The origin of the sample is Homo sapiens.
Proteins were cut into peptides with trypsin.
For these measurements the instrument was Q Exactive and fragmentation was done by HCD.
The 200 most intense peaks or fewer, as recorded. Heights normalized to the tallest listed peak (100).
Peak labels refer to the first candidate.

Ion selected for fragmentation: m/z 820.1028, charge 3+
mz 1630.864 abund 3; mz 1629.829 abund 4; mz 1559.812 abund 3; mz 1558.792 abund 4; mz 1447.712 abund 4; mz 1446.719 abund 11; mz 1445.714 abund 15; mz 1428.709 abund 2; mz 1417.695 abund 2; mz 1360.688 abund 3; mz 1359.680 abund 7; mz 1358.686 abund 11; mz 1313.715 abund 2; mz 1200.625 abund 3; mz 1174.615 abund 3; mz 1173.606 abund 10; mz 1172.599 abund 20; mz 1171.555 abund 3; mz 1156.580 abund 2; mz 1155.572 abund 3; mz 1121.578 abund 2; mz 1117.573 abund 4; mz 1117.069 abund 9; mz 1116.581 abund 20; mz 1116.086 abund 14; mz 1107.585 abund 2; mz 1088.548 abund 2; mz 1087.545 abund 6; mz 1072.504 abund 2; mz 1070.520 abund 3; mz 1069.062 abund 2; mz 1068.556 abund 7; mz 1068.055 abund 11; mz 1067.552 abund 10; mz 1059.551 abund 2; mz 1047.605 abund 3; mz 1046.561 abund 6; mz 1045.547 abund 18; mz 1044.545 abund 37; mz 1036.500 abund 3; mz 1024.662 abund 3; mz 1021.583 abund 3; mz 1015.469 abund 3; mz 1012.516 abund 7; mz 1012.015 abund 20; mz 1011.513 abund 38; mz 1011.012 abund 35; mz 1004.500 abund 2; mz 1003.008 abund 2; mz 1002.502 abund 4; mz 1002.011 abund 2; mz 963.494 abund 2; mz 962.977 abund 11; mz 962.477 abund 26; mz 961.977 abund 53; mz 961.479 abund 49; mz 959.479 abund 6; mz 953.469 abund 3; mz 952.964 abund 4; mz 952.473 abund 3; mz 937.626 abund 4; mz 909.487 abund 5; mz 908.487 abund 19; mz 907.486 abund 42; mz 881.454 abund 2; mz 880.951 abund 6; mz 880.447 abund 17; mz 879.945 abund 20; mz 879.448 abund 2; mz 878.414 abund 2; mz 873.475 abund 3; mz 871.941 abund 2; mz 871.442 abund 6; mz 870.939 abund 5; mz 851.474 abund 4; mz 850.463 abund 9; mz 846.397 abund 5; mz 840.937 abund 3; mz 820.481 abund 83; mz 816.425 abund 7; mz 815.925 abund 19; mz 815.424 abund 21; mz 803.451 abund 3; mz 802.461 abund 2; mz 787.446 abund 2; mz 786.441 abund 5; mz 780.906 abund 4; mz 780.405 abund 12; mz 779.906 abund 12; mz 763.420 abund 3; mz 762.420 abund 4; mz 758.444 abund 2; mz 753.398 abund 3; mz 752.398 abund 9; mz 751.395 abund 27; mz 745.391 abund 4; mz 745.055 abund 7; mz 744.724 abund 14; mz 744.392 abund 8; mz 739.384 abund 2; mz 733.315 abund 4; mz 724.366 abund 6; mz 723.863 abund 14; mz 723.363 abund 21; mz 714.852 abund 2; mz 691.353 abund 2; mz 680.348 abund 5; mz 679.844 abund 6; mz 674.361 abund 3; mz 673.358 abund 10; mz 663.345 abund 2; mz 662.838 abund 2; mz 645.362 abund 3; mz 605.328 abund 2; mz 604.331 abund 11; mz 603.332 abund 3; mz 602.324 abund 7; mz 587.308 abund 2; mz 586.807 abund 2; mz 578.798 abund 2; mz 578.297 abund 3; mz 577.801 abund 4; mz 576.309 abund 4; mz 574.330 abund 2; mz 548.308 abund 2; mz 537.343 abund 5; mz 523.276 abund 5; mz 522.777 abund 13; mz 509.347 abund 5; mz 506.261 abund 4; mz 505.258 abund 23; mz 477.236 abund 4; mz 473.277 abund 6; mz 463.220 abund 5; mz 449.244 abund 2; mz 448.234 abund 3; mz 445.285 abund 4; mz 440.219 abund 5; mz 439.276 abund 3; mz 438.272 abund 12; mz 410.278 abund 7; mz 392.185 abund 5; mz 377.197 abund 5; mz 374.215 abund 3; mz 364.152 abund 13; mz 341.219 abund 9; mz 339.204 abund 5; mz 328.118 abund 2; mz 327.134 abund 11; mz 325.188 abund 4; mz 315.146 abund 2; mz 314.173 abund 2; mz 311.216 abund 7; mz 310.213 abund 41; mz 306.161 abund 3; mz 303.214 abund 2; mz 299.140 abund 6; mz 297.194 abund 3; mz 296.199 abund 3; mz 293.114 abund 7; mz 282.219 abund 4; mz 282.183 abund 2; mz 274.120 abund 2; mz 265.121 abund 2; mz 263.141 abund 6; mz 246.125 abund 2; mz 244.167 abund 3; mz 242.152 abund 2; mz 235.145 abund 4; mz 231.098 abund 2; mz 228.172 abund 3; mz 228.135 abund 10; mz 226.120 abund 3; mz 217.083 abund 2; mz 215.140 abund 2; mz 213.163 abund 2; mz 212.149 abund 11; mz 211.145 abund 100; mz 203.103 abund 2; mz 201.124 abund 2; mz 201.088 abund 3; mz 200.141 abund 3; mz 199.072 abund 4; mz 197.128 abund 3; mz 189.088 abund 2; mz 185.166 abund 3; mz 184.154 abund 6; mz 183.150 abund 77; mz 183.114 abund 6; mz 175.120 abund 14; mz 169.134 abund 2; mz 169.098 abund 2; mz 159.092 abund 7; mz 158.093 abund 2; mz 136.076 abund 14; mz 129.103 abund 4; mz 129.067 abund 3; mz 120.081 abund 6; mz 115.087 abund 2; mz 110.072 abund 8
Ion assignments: 175.120 y1 | 306.161 y2 | 377.197 y3 | 448.234 y4 | 505.258 y5 | 604.331 y6 | 751.395 y7 | 850.463 y8 | 907.486 y9 | 1044.545 y10 | 522.777 y10++ | 1172.599 y11 | 586.807 y11++ | 1358.686 y12 | 679.844 y12++ | 1445.714 y13 | 723.363 y13++ | 1558.792 y14 | 779.906 y14++ | 1629.829 y15 | 815.424 y15++ | 879.945 y16++ | 961.479 y17++ | 1011.012 y18++ | 1067.552 y19++ | 1116.086 y20++ | 744.392 y20+++ | 129.067 b2 | 228.135 b3 | 325.188 b4 | 438.272 b5 | 537.343 b6 | 158.093 y1-NH3 | 1155.572 y11-NH3 | 714.852 y13-NH3++ | 870.939 y16-H2O++ | 952.473 y17-H2O++ | 1002.011 y18-H2O++ | 1002.502 y18-NH3++ | 200.141 a3 | 297.194 a4 | 410.278 a5 | 509.347 a6 | 169.134 internal VP-CO | 183.114 internal LS-H2O | 183.150 internal PL-CO | 185.166 internal LV-CO | 197.128 internal VP | 201.088 internal EA | 201.124 internal LS | 211.145 internal PL | 213.163 internal LV | 235.145 internal VY-CO | 246.125 internal SW-CO | 263.141 internal VY | 265.121 internal YE-CO | 274.120 internal SW | 293.114 internal YE | 310.213 internal VPL | 314.173 internal EAL | 315.146 internal WQ | 364.152 internal YEA | 392.185 internal VYE | 463.220 internal VYEA | 473.277 internal PLVY | 477.236 internal YEAL | 602.324 internal PLVYE | 673.358 internal PLVYEA | 110.072 imm H | 120.081 imm F | 136.076 imm Y | 159.092 imm W | 184.154 internal PL-CO iso1 | 212.149 internal PL iso1 | 311.216 internal VPL iso1 | 439.276 b5 iso1 | 506.261 y5 iso1 | 523.276 y10++ iso1 | 587.308 y11++ iso1 | 603.332 internal PLVYE iso1 | 674.361 internal PLVYEA iso1 | 680.348 y12++ iso1 | 723.863 y13++ iso1 | 724.366 y13++ iso2 | 744.724 y20+++ iso1 | 745.055 y20+++ iso2 | 745.391 y20+++ iso3 | 752.398 y7 iso1 | 753.398 y7 iso2 | 780.405 y14++ iso1 | 780.906 y14++ iso2 | 815.925 y15++ iso1 | 816.425 y15++ iso2 | 851.474 y8 iso1 | 871.442 y16-H2O++ iso1 | 871.941 y16-H2O++ iso2 | 880.447 y16++ iso1 | 880.951 y16++ iso2 | 881.454 y16++ iso3 | 908.487 y9 iso1 | 909.487 y9 iso2 | 961.977 y17++ iso1 | 962.477 y17++ iso2 | 962.977 y17++ iso3 | 1003.008 y18-NH3++ iso1 | 1011.513 y18++ iso1 | 1012.015 y18++ iso2 | 1012.516 y18++ iso3 | 1045.547 y10 iso1 | 1068.055 y19++ iso1 | 1068.556 y19++ iso2 | 1069.062 y19++ iso3 | 1116.581 y20++ iso1 | 1156.580 y11-NH3 iso1 | 1173.606 y11 iso1 | 1174.615 y11 iso2 | 1359.680 y12 iso1 | 1360.688 y12 iso2 | 1446.719 y13 iso1 | 1447.712 y13 iso2
Leading candidate: AGVPLVYEALSWQHGVFVGAAMR, 99%
Mods: none
Theoretical neutral mass: 2457.2627 Da
Intensity explained: 80%
Bonds covered: 21 of 22
Protein: Phosphoenolpyruvate carboxykinase, cytosolic [GTP] (PCK1, P35558)
Protein positions: 439-461
Organism: Homo sapiens
Neutral mass: 2457.287 Da
Specificity: one end was not made by the enzyme